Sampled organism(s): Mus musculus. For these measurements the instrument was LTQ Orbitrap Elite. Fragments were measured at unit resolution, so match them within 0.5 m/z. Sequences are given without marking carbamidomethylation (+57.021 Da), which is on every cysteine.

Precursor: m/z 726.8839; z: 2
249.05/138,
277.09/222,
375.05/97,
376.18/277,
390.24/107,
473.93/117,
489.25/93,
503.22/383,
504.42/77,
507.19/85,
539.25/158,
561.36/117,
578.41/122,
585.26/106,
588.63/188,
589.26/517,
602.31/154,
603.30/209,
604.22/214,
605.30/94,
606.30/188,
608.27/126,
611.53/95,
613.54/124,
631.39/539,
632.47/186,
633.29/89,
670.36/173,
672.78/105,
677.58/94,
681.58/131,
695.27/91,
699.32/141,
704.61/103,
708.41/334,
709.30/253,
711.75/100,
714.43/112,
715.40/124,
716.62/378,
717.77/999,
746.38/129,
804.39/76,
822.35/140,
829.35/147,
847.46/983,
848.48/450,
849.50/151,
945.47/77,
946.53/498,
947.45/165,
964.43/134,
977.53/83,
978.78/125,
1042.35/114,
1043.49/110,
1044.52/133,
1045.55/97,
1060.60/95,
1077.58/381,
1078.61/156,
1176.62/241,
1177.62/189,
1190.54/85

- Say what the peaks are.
  503.22: y4
631.39: y5 +K
746.38: y6 +D
847.46: y7 +T
946.53: y8 +V
473.93: y8^2
1077.58: y9 +M
539.25: y9^2
1176.62: y10 +V
589.26: y10^2
670.36: y11^2 +Y
277.09: b2 +IY
376.18: b3 +V
507.19: b4 +M
606.30: b5 +V
822.35: b7 +TD
489.25: b4-H2O
804.39: b7-H2O
578.41: a5
717.77: precursor-H2O^2
504.42: y4+i
632.47: y5+i
848.48: y7+i
947.45: y8+i
1078.61: y9+i
1177.62: y10+i

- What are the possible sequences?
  {"IYVMVTDKPVCK": 0.99}

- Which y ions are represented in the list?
  y4, y5, y6, y7, y8, y9, y10 and y11.

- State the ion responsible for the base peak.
  m/z 717.77 is assigned as precursor-H2O^2, that is, the whole peptide after loss of water.

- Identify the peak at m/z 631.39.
  Ion y5 is the peak at m/z 631.39: the last 5 residues (KPVCK), charge 1+.